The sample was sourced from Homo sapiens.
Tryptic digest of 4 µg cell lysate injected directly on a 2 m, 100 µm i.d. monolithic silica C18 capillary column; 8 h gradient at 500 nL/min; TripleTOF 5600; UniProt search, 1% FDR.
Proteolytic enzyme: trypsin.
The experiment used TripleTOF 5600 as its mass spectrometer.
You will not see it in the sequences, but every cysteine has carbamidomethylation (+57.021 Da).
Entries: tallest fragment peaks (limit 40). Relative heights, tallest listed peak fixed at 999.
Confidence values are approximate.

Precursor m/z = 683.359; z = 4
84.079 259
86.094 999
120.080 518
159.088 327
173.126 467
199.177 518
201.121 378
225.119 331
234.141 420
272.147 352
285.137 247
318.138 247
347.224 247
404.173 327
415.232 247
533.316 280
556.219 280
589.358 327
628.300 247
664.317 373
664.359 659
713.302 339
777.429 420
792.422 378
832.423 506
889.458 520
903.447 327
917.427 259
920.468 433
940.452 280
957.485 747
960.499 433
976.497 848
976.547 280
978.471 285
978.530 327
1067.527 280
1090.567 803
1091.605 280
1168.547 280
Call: KYSVWIGGSILASLSTFQQMWISK 90%
Elemental formula: C128H196N30O34S
Order not shown by the fragments: K1-I6, G7-I10, L11-L14, S15-T16, S23-K24
Fragment ions:
* 234.141 = y2
* 347.224 = y3
* 533.316 = y4
* 664.359 = y5
* 792.422 = y6
* 920.468 = y7
* 1067.527 = y8
* 628.300 = y10(2+)
* 777.429 = b6
* 1091.605 = b10
* 903.447 = y7-NH3
* 960.499 = b9-H2O
* 1090.567 = b20-H2O(2+)
* 201.121 = int SI
* 86.094 = imm(L/I)
* 120.080 = imm(F)